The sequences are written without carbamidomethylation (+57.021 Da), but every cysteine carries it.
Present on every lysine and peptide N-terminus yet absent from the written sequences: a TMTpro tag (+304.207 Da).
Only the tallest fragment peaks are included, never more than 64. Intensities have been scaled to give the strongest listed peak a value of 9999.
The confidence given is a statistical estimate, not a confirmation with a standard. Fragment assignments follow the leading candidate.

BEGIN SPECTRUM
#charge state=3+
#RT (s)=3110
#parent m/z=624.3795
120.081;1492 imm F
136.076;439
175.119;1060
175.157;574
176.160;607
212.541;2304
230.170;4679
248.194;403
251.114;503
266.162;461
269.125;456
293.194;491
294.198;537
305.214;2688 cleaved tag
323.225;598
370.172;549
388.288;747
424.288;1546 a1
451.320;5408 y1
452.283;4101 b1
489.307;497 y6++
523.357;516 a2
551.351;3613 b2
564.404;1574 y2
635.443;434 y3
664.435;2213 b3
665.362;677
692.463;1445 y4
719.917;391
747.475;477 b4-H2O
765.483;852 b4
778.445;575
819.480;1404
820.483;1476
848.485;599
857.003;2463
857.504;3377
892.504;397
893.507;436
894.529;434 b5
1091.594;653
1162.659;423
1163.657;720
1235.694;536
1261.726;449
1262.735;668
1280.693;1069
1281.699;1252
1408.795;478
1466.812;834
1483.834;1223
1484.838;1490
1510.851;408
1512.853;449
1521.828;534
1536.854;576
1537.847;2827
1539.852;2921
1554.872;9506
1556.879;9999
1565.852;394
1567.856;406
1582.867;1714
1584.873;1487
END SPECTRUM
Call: FVLTEREGALK 99%
Modified residues: only the fixed ones
Elemental formula: C73[13C]14H145N17[15N]4O23
Error: -0.4 ppm
Intensity explained: 29%
Backbone bonds with an ion: 9 of 10
Residues whose order the peaks leave open: R6-E7

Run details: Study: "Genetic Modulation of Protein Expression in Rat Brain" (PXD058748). Organism(s): Rattus norvegicus. Sample details: material: whole brain. Protein digestion was performed with trypsin. Fragmentation by HCD; spectra measured on Orbitrap Fusion.